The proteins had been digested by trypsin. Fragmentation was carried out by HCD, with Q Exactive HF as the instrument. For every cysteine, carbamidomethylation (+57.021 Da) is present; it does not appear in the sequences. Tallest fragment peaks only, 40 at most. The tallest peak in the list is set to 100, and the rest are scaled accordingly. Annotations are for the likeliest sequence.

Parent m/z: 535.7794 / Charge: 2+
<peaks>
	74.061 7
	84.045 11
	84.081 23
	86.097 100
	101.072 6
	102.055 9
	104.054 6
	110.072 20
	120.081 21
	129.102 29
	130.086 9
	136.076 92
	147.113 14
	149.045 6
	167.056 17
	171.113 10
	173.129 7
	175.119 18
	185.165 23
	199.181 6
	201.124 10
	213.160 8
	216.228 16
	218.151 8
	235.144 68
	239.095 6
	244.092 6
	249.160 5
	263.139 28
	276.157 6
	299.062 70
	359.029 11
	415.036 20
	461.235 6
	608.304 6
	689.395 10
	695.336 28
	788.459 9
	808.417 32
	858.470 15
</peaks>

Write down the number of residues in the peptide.
9 residues long.

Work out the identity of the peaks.
  84.045 imm. E-H2O
  84.081 imm. K-NH3
  86.097 imm. L/I
  102.055 imm. E
  120.081 imm. F
  129.102 y1-H2O
  130.086 y1-NH3
  136.076 imm. Y
  147.113 y1
  201.124 y2-NH3
  218.151 y2
  235.144 a2
  244.092 internal NE
  263.139 b2
  461.235 y4
  608.304 y5
  695.336 y6
  808.417 y7

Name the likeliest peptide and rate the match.
VYISFNEAK, 99%

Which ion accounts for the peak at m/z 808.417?
Ion y7 is the peak at m/z 808.417: the last 7 residues (ISFNEAK), charge 1+.